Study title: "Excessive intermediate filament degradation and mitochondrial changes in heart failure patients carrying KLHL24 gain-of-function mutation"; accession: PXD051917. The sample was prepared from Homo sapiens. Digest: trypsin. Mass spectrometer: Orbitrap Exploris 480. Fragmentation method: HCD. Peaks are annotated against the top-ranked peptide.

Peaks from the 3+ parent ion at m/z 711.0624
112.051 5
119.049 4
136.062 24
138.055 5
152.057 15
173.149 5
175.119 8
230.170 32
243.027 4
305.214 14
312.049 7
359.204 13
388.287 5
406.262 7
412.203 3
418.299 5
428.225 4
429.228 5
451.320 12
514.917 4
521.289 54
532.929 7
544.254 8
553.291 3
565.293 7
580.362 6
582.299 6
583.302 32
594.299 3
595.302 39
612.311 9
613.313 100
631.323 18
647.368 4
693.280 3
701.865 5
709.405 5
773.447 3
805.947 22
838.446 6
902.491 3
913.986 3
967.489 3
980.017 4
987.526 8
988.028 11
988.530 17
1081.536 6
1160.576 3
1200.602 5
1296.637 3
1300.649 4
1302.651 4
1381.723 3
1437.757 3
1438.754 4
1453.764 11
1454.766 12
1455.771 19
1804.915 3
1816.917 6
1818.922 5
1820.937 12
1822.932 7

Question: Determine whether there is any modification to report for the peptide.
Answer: Yes. On the peptide: a TMTpro tag on the N-terminus, a TMTpro tag on K4 and a TMTpro tag on K10.

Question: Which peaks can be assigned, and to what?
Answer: 305.214 intact tag, 406.262 b1, 451.320 y1, 521.289 b2, 580.362 y2, 647.368 b6++, 709.405 y3, 805.947 y8++, 838.446 y4, 967.489 y5, 1081.536 y6

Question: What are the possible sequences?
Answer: (tmtpro)-TDPK(tmtpro)NEEEEK(tmtpro)
Estimated confidence: near certain
Lower-ranked matches: none